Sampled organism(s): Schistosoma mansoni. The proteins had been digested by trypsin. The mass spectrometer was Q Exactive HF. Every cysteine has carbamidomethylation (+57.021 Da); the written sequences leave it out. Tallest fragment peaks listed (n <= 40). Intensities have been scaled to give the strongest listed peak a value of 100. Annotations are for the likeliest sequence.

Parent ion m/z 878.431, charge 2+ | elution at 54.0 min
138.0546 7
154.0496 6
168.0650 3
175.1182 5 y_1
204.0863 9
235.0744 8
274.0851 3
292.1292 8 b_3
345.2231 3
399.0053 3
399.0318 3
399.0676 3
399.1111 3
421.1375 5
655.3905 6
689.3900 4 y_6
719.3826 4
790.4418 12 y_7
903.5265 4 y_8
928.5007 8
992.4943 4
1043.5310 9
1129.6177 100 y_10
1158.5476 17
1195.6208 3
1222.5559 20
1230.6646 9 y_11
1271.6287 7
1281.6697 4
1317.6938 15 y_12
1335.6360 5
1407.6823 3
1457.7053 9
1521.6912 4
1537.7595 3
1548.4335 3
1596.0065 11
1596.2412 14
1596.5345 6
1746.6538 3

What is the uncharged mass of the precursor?
1754.847 Da, obtained as 2 × (m/z − 1.00728).

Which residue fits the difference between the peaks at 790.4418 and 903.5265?
Between the peaks lies a gap of 113.0847, matching leucine or isoleucine (L/I), for which the residue mass is 113.0841.

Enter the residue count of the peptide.
Its length is 16 residues.

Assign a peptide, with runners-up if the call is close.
{"SFGM(ox)STPELTSVNLTR": "99%"}
Probably mixed in: SM(ox)GEIDDCINM(ox)LAVR, 2+, precursor 878.39. Ions: 235.0744 b_2; 345.2231 y_3; 421.1375 b_4; 719.3826 y_6; 992.4943 y_8; 1222.5559 y_10; 1335.6360 y_11; 1521.6912 y_13